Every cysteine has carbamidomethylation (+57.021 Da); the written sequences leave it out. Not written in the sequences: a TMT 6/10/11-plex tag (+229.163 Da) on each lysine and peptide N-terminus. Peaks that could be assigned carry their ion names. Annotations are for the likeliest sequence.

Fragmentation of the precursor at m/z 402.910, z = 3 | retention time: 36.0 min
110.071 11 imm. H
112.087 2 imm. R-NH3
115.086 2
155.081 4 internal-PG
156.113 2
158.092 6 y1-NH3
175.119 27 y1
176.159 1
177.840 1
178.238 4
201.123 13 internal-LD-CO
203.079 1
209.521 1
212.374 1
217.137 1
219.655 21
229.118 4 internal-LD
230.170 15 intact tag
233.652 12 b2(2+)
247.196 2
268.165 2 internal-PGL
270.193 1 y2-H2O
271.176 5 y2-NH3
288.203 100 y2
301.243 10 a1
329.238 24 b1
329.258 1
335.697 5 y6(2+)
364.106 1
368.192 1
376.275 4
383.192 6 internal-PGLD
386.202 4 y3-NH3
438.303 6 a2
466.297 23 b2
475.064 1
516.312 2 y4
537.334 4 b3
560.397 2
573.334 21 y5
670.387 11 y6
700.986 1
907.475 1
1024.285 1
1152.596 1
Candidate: VHAPGLDLR
Confidence in the match: 99%
PTMs: only the fixed ones; Calculated monoisotopic mass: 1205.7083 Da; Explained intensity: 85%; Cleavages seen: 7 of 8; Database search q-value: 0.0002; From protein: AHNAK nucleoprotein (AHNAK, A0ABI8ARF9); Location: 5234-5242; Observed mass: 1205.708 Da

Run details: The sample was sourced from Felis catus. Conditions of this sample: material: kidney medulla. Cleavage enzyme: trypsin. The instrument used was Orbitrap Fusion Lumos.